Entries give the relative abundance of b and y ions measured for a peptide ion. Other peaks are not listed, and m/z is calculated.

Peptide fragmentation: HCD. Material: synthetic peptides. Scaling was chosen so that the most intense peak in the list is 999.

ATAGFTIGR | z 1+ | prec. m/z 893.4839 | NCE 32
175.119/999 "y1", 232.140/198 "y2", 345.224/318 "y3", 446.272/278 "y4", 448.219/201 "b5"
549.267/252 "b6", 593.341/197 "y5"

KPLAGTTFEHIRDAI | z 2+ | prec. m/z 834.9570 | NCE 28
226.155/332 "b2", 339.239/264 "b3", 410.276/310 "b4", 474.267/257 "y4", 568.345/139 "b6"
722.383/266 "y13++", 724.410/153 "y6", 733.891/388 "b13++", 769.410/294 "b14++", 770.910/999 "y14++"
1000.521/180 "y8", 1101.569/185 "y9", 1259.638/309 "y11", 1330.675/474 "y12", 1443.759/146 "y13"

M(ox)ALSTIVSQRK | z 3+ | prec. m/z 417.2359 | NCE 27
147.113/33 "y1", 216.140/13 "y3++", 219.080/130 "b2", 259.656/118 "y4++", 303.214/24 "y2"
309.190/221 "y5++", 332.164/126 "b3", 365.732/131 "y6++", 416.256/159 "y7++", 419.196/10 "b4"
431.272/101 "y3", 459.772/595 "y8++", 516.314/378 "y9++", 518.305/999 "y4", 551.833/193 "y10++"
617.373/629 "y5", 633.328/23 "b6", 730.457/78 "y6", 831.505/37 "y7", 918.537/44 "y8"

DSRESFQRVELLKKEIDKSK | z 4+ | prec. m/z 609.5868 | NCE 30
147.113/251 "y1", 234.145/201 "y2", 360.200/30 "y6++", 362.240/218 "y3", 424.248/324 "y7++"
477.267/101 "y4", 488.210/34 "b4", 488.295/60 "y8++", 503.739/57 "b8++", 572.985/523 "b14+++"
590.351/285 "y5", 615.999/441 "b15+++", 617.794/265 "b10++", 650.046/30 "y16+++", 653.693/203 "b16+++"
674.336/293 "b11++", 692.036/401 "b17+++", 719.393/474 "y6", 730.878/544 "b12++", 734.734/353 "b18+++"
763.745/217 "b19+++", 794.926/999 "b13++", 847.488/198 "y7", 858.973/50 "b14++"

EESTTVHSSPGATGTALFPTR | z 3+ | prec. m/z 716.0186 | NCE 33
175.119/217 "y1", 187.113/28 "y3++", 259.092/237 "b2", 260.648/31 "y4++", 373.219/761 "y3"
520.288/999 "y4", 594.822/77 "y12++", 633.372/994 "y5", 642.789/39 "b13++", 704.409/646 "y6"
750.384/76 "y15++", 784.347/95 "b7", 805.457/324 "y7", 862.478/602 "y8", 871.379/48 "b8"
935.945/45 "b19++", 944.482/87 "y19++", 958.411/129 "b9", 963.526/237 "y9", 1091.584/82 "y11"
1112.485/76 "b11", 1183.523/151 "b12", 1188.637/142 "y12", 1275.669/69 "y13", 1341.592/48 "b14"
1362.701/53 "y14"

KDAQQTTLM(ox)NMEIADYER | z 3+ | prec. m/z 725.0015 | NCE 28
175.119/127 "y1", 244.129/165 "b2", 304.162/18 "y2", 315.166/18 "b3", 443.225/37 "b4"
467.225/211 "y3", 513.732/19 "y8++", 517.253/125 "b9++", 571.283/113 "b5", 574.274/270 "b10++"
582.252/305 "y4", 639.794/241 "b11++", 644.271/26 "y10++", 653.289/999 "y5", 672.331/121 "b6"
704.316/162 "b12++", 766.373/875 "y6", 773.379/154 "b7", 886.463/355 "b8", 895.416/901 "y7"
1026.456/177 "y8", 1033.498/157 "b9", 1140.499/225 "y9", 1147.541/114 "b10", 1287.534/30 "y10"

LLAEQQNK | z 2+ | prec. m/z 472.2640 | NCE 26
147.113/77 "y1", 227.175/248 "b2", 298.213/26 "b3", 359.180/13 "y6++", 389.214/20 "y3"
415.722/49 "y7++", 517.273/58 "y4", 646.315/119 "y5", 717.353/999 "y6", 797.415/23 "b7"
830.437/147 "y7"

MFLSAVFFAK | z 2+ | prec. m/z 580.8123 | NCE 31
147.113/56 "y1", 218.150/112 "y2", 279.116/746 "b2", 365.218/245 "y3", 392.200/90 "b3"
512.287/265 "y4", 611.355/132 "y5", 682.392/246 "y6", 769.424/875 "y7", 882.508/999 "y8"
1029.577/300 "y9"

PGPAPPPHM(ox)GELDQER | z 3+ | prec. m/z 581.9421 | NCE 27
155.081/119 "b2", 175.119/27 "y1", 252.134/56 "b3", 323.171/220 "b4", 376.198/47 "b8++"
420.224/35 "b5", 432.220/60 "y3", 449.716/45 "b9++", 614.275/76 "y10++", 656.803/25 "b13++"
660.331/27 "y5", 662.801/150 "y11++", 711.328/999 "y12++", 746.846/87 "y13++", 795.372/110 "y14++"
823.883/315 "y15++", 846.395/62 "y7", 993.431/37 "y8", 1227.542/29 "y10"

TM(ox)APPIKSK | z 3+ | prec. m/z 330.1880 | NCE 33
147.113/719 "y1", 234.145/940 "y2", 249.090/227 "b2", 286.692/214 "y5++", 320.127/247 "b3"
335.218/362 "y6++", 362.240/448 "y3", 417.180/186 "b4", 475.324/131 "y4", 572.377/999 "y5"
669.429/320 "y6"

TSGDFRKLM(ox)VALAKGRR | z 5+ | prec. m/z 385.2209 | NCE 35
175.119/999 "y1", 189.087/73 "b2", 194.624/12 "y3++", 258.672/58 "y4++", 294.190/218 "y5++"
331.220/16 "y2", 350.732/439 "y6++", 386.251/738 "y7++", 388.242/109 "y3", 435.785/391 "y8++"
509.303/69 "y9++", 512.285/18 "b14+++", 516.336/92 "y4", 521.321/150 "y13+++", 559.663/47 "y14+++"
578.670/59 "y15+++", 587.374/115 "y5", 700.458/25 "y6"

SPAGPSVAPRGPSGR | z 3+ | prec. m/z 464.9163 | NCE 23
175.119/9 "y1", 185.092/227 "b2", 256.129/171 "b3", 313.151/169 "b4", 363.704/15 "y7++"
399.222/43 "y8++", 448.757/32 "y9++", 492.273/25 "y10++", 540.799/628 "y11++", 569.310/845 "y12++"
596.304/16 "b7", 604.828/999 "y13++", 653.355/39 "y14++"